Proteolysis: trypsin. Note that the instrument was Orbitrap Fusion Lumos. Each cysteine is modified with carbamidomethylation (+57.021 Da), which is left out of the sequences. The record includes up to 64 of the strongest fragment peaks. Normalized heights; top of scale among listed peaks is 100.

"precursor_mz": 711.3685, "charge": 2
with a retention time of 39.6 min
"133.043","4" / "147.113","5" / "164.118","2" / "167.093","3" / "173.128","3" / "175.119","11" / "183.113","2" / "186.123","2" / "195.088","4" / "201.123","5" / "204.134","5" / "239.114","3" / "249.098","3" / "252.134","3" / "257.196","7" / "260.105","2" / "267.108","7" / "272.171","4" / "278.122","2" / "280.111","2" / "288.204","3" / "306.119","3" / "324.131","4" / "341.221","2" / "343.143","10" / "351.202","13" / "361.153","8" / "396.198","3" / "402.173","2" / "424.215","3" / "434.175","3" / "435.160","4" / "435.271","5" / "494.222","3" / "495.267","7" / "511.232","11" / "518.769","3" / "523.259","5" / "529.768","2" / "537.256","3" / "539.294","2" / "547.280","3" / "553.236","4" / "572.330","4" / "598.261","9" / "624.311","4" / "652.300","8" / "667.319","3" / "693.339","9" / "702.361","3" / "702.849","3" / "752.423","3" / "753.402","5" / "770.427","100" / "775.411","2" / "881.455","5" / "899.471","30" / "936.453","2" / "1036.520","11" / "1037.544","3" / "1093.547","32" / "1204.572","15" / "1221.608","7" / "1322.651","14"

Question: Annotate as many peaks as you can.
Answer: y1 +R (175.119) | y2 +L (288.204) | y3 +F (435.271) | y4 +H (572.330) | y6 +PT (770.427) | y7 +E (899.471) | y8 +H (1036.520) | y8++ (518.769) | y9 +G (1093.547) | y9++ (547.280) | y10 +Q (1221.608) | y11 +T (1322.651) | b2 +VT (201.123) | b5 +QGH (523.259) | b6 +E (652.300) | b11++ (624.311) | y6-H2O (752.423) | y6-NH3 (753.402) | y7-H2O (881.455) | y10-NH3 (1204.572) | b2-H2O (183.113) | a2 (173.128) | a5 (495.267) | p-H2O++ (702.361) | p-NH3++ (702.849) | int. GH-CO (167.093) | int. GH (195.088) | int. TH (239.114) | int. HE-H2O (249.098) | int. HE (267.108) | int. GHE-H2O (306.119) | int. GHE (324.131)

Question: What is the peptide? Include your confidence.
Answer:
#1 VTQGHEPTHFLR (near certain)

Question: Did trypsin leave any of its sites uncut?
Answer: No missed sites.